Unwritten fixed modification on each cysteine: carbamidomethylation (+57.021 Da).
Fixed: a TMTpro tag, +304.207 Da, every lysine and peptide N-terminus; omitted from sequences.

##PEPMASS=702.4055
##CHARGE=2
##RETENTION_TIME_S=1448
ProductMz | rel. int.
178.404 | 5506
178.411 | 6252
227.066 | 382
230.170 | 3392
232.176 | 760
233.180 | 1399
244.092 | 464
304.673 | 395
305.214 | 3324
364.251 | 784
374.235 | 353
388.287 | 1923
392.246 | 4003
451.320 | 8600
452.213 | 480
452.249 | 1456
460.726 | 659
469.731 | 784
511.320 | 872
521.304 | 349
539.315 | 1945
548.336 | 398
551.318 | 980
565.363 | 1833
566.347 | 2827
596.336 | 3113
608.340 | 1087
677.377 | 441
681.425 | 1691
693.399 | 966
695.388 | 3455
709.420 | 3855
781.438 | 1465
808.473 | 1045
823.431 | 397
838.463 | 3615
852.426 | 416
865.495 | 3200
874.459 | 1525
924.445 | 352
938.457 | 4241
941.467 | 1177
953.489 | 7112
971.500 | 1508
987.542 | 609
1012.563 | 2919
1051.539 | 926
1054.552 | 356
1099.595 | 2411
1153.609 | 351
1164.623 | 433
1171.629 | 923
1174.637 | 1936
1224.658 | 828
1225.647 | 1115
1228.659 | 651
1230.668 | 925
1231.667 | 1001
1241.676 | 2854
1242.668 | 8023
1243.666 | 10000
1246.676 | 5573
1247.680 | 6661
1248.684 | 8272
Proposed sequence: SFGIEDK
How sure: very high, 99%
Theoretical neutral mass: 1402.7953 Da
Matched intensity: 37%
Bond coverage: 6 of 6
Protein: DNA repair protein RAD50 (RAD50, Q92878)
Location: 14-20
Protein's organism: Homo sapiens
Measured neutral mass: 1402.796 Da
Order taken from the database: none
Peak identities: 451.320 -> y1; 566.347 -> y2; 695.388 -> y3; 808.473 -> y4; 865.495 -> y5; 1012.563 -> y6; 392.246 -> b1; 539.315 -> b2; 596.336 -> b3; 709.420 -> b4; 838.463 -> b5; 953.489 -> b6; 548.336 -> y2-H2O; 677.377 -> y3-H2O; 521.304 -> b2-H2O; 364.251 -> a1; 511.320 -> a2; 681.425 -> a4; 693.399 -> prec-H2O++; 305.214 -> tag ion

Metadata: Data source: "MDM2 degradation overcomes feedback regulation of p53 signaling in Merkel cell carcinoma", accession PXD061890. Derived from Homo sapiens. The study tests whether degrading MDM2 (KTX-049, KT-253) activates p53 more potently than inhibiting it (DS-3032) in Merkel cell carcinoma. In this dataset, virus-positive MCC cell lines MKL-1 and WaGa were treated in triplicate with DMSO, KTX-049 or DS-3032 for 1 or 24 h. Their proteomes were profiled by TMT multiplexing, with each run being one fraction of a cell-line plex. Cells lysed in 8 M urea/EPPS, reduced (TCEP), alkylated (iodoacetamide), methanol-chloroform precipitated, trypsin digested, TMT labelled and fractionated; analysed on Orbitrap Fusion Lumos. Protease for the digest: trypsin. The peptide ions were fragmented by HCD; the mass spectrometer was Orbitrap Fusion Lumos.